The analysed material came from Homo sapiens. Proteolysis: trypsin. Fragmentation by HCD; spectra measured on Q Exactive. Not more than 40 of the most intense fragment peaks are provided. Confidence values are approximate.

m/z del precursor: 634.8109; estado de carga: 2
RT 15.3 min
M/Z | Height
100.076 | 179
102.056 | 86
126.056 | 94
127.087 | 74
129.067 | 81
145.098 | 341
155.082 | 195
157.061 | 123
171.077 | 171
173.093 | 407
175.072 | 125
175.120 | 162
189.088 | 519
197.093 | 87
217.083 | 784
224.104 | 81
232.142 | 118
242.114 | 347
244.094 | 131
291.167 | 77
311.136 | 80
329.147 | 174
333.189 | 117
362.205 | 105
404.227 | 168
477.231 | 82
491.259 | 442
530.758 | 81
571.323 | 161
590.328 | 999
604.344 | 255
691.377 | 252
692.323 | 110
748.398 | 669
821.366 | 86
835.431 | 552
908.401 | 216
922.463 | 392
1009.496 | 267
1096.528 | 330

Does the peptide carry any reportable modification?
Modifications to report: none.

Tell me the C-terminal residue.
Arginine, i.e. R.

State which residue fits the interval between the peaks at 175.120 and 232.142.
The difference is 57.022, which corresponds to glycine (G), residue mass 57.021.

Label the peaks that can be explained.
y(1) +R at 175.120, y(2) +G at 232.142, y(3) +T at 333.189, y(4) +A at 404.227, y(5) +S at 491.259, y(6) +L at 604.344, y(7) +S at 691.377, y(8) +G at 748.398, y(9) +S at 835.431, y(10) +S at 922.463, y(11) +S at 1009.496, y(12) +S at 1096.528, b(2) +AT at 173.093, b(2)-H2O at 155.082, b(3)-H2O at 242.114, b(4)-H2O at 329.147, a(2) at 145.098, SS-H2O internal at 157.061, TS-H2O internal at 171.077, SS internal at 175.072, TS internal at 189.088

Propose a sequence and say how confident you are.
ATSSSSGSLSATGR, probability 99%